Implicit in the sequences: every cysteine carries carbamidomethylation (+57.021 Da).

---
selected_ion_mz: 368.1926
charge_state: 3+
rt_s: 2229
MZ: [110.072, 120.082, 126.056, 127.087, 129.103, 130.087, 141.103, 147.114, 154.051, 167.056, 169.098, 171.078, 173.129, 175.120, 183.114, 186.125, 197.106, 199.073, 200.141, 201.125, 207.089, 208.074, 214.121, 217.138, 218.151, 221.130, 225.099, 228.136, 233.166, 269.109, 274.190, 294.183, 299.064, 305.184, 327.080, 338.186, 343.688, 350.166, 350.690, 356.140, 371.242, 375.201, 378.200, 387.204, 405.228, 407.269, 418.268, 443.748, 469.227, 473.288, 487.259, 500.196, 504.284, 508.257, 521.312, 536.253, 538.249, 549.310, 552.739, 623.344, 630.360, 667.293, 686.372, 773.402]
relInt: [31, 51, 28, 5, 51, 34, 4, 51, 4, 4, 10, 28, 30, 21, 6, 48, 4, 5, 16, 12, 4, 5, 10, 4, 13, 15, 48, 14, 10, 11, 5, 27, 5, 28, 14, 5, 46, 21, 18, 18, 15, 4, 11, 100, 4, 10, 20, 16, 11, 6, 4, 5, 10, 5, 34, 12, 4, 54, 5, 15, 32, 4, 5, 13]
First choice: Q(deam)SLSHMLSAK (near certain)
Calculated mass: 1101.5488 Da | Matched intensity: 48% | From protein: Coatomer subunit beta (COPB1, P53618) | Protein's organism: Homo sapiens
Fragment ions: 110.072 [immonium H], 129.103 [y1-H2O], 130.087 [y1-NH3], 147.114 [y1], 199.073 [b2-H2O], 200.141 [y2-H2O], 201.125 [y2-NH3], 218.151 [y2], 305.184 [y3], 338.186 [int. LSH], 343.688 [y6(2+)], 356.140 [int. SHM], 378.200 [y7-H2O(2+)], 387.204 [y7(2+)], 418.268 [y4], 443.748 [y8(2+)], 469.227 [int. LSHM], 487.259 [y9(2+)], 536.253 [b5-H2O], 549.310 [y5], 667.293 [b6-H2O], 686.372 [y6], 773.402 [y7]

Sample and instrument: Species: Homo sapiens. enzyme=trypsin. Acquired with HCD fragmentation.